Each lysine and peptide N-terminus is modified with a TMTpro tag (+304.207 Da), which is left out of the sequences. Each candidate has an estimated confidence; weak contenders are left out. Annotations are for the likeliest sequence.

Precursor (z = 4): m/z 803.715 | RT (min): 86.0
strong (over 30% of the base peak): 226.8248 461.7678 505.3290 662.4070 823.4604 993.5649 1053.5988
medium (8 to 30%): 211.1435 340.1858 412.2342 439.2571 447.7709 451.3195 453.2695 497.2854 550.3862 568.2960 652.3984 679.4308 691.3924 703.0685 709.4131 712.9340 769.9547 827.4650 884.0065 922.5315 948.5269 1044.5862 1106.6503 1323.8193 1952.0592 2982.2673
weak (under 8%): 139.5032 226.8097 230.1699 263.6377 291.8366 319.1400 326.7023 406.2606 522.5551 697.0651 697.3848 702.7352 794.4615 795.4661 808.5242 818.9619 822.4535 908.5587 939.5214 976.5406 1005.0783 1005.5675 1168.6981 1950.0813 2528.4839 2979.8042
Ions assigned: [(823.4604, "b(5)+"), (1053.5988, "y(13)++"), (662.4070, "y(6)++"), (993.5649, "b(7)+"), (505.3290, "b(2)+"), (652.3984, "b(3)+"), (340.1858, "int. PLE"), (451.3195, "y(1)+"), (827.4650, "y(9)++"), (1106.6503, "b(8)+"), (884.0065, "y(10)++"), (709.4131, "b(4)+"), (922.5315, "b(6)+"), (712.9340, "y(7)++"), (769.9547, "y(8)++"), (948.5269, "y(11)++"), (568.2960, "int. PLELD"), (703.0685, "y(13)+++ 13C"), (211.1435, "int. LP"), (679.4308, "y(3)+"), (453.2695, "int. LPLE"), (550.3862, "y(2)+"), (1044.5862, "y(13)-H2O++"), (1323.8193, "y(6)+"), (319.1400, "int. FGN"), (406.2606, "b(1)+"), (702.7352, "y(13)+++"), (1005.0783, "y(12)++"), (939.5214, "y(11)-H2O++"), (818.9619, "y(9)-NH3++"), (795.4661, "a(5)+"), (794.4615, "y(4)+"), (976.5406, "b(7)-NH3+")]
Top candidate: TVFGNVALPLELDNTPKDEVK (prob. 0.99)
PTMs: only the fixed ones | Molecular formula: C127[13C]21H242N28[15N]6O43 | Calculated mass: 3210.8322 Da | Share of listed intensity explained: 68% | Bond coverage: 19 of 20 | Order not fixed by the main ion series: P16-K17

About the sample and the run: The digestion used trypsin. Analysis was carried out on Orbitrap Fusion Lumos.